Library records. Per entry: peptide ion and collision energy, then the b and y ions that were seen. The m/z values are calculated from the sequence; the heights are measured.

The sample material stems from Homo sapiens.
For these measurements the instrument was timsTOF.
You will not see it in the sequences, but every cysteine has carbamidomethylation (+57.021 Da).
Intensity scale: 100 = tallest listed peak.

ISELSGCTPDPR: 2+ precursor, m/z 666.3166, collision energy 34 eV
272.172 69 <y2>
330.166 60 <b3>
443.250 30 <b4>
484.251 44 <y4>
530.282 38 <b5>
585.299 16 <y5>
745.330 42 <y6>
747.334 28 <b7>
802.351 79 <y7>
848.382 46 <b8>
889.383 96 <y8>
1002.467 53 <y9>
1060.462 65 <b10>
1218.542 100 <y11>

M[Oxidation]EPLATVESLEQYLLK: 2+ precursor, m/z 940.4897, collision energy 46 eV
487.222 98 <b4>
664.403 77 <y5>
793.445 34 <y6>
906.529 36 <y7>
993.562 100 <y8>

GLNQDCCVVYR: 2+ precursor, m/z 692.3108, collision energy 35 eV
285.156 57 <b3>
338.182 37 <y2>
413.214 52 <b4>
437.251 49 <y3>
528.241 57 <b5>
536.319 94 <y4>
688.272 51 <b6>
696.350 35 <y5>
856.380 90 <y6>
947.371 75 <b8>
971.407 100 <y7>
1099.466 54 <y8>
1209.503 27 <b10>
1213.509 30 <y9>

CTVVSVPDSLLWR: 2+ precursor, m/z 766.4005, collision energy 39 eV
262.086 16 <b2>
361.154 45 <b3>
361.198 27 <y2>
460.222 68 <b4>
474.282 46 <y3>
547.254 39 <b5>
587.366 24 <y4>
646.323 20 <b6>
674.398 40 <y5>
743.376 19 <b7>
789.425 62 <y6>
886.478 100 <y7>
985.547 79 <y8>
1072.579 23 <y9>
1171.603 14 <b11>
1171.647 18 <y10>
1270.715 12 <y11>